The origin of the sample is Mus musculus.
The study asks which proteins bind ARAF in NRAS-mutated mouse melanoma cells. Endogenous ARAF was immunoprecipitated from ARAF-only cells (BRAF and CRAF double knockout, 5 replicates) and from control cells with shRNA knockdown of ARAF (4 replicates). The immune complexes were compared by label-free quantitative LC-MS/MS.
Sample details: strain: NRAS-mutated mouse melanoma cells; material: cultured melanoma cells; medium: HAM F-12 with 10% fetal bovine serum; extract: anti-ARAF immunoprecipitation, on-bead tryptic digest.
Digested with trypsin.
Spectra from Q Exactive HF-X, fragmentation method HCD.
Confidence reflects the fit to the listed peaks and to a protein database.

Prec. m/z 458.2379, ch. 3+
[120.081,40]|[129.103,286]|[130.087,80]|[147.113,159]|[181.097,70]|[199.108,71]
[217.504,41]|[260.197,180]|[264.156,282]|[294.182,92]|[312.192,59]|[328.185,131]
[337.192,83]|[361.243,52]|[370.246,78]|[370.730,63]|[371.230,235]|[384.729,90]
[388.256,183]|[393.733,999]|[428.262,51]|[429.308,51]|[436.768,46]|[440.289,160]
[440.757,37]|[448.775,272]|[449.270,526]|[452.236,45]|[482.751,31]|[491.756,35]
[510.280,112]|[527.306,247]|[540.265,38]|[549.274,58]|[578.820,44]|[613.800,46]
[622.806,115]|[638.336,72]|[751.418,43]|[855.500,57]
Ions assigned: 147.11 [y1] | 491.76 [y9++] | 622.81 [y11++] | 613.80 [b11++] | 129.10 [y1-H2O] | 130.09 [y1-NH3] | 482.75 [y9-H2O++] | 540.27 [y10-H2O++] | 452.24 [precursor-H2O+++] | 120.08 [Imm-F]
Likeliest peptide: KFDGTEGPRTHK (strong)
Modified residues: none | Formula: C59H93N19O19 | Mass error: +1.7 ppm | Bonds covered: 3 of 11 | Neutral mass: 1371.692 Da | Residues whose order the peaks leave open: F2-D3, G4-H11